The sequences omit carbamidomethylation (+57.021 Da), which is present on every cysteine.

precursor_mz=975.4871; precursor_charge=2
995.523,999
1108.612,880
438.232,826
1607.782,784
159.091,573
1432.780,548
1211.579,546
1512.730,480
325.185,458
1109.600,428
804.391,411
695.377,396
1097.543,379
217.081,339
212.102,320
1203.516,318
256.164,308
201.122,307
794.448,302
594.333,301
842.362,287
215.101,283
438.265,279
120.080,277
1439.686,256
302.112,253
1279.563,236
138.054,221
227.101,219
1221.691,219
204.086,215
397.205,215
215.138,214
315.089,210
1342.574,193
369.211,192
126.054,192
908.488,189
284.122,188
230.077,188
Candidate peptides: {"SEWDPNIISNVTRPPQP": "99%"}
Modifications: none
Calculated monoisotopic mass: 1948.9643 Da
Matched intensity: 57%
Cleavages seen: 10 of 16
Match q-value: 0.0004
Protein: Sorbin and SH3 domain-containing protein 1 homolog isoform X1 (LOC116305057, A0A6P8IXZ5)
Protein positions: 156-172
Observed mass: 1948.960 Da
Specificity: one end was not made by the enzyme
Labelled peaks: 159.091 immonium W, 201.122 internal IS, 212.102 internal PN, 217.081 b2, 227.101 y2-NH3, 302.112 internal WD, 325.185 internal PNI, 438.232 y4, 438.265 internal PNII, 594.333 y5, 695.377 y6, 794.448 y7, 842.362 b7, 908.488 y8, 995.523 y9, 1108.612 y10, 1221.691 y11, 1432.780 y13, 1512.730 b13

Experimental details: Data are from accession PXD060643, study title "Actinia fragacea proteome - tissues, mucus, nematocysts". The sample material stems from Actinia fragacea. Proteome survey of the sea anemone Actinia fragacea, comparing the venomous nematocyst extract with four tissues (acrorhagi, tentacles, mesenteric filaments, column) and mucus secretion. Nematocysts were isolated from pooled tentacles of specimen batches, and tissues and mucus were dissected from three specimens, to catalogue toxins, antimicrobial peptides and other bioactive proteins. The proteins were cleaved with trypsin. Recorded on Q Exactive HF.